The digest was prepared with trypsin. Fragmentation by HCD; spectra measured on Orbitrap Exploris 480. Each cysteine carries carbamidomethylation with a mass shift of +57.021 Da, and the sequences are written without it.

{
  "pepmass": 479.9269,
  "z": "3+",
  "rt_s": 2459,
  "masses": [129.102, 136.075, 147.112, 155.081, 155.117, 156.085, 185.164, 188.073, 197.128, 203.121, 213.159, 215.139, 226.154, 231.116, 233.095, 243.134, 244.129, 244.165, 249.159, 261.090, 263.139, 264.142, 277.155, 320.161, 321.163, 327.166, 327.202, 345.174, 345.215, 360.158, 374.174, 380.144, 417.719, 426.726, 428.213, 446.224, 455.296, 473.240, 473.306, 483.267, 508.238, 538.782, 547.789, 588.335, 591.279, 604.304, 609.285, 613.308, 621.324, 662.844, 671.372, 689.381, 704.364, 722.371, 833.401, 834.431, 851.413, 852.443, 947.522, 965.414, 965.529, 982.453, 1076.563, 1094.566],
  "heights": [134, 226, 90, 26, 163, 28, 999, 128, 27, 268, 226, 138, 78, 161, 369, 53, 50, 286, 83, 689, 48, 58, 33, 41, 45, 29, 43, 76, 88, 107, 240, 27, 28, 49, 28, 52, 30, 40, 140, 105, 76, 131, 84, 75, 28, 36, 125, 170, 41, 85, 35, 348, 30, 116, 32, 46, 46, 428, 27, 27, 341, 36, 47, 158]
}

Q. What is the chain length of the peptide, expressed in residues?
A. Length: 12 residues.

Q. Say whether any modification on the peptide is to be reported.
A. No modification to report.

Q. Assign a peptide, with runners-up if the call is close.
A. IVMELYTDKTPK
Probability correct: 0.99

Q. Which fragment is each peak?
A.
mz,ion
129.10,y1-H2O
136.08,imm. Y
147.11,y1
185.16,a2
203.12,internal-VM-CO
213.16,b2
215.14,internal-EL-CO
226.15,y2-H2O
231.12,internal-VM
233.10,internal-ME-CO
243.13,internal-EL
244.13,internal-DK
244.17,y2
249.16,internal-LY-CO
261.09,internal-ME
277.16,internal-LY
327.17,internal-TDK-H2O
327.20,y3-H2O
345.17,internal-TDK
345.22,y3
360.16,internal-VME
374.17,internal-MEL
380.14,internal-YTD
417.72,y7-H2O++
426.73,y7++
446.22,internal-TDKT
455.30,y4-H2O
473.24,b4
473.31,y4
483.27,y8++
508.24,internal-YTDK
538.78,y9-H2O++
547.79,y9++
588.34,y5
604.30,y10-H2O++
613.31,y10++
662.84,y11++
671.37,y6-H2O
689.38,y6
834.43,y7-H2O
852.44,y7
947.52,y8-H2O
965.53,y8
1076.56,y9-H2O
1094.57,y9

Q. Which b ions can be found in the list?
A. b2 and b4.

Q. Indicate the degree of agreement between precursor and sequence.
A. The calculated m/z is 479.9268, so the error is +0.3 ppm.

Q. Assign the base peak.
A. m/z 185.164 represents a2, namely the first 2 residues (IV), charge 1+, minus CO.

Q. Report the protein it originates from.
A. Peptidyl-prolyl cis-trans isomerase (BnaC03g60160D, A0A078DMP0, Brassica napus), residues 20 to 31; number of other genes with the same peptide: 2.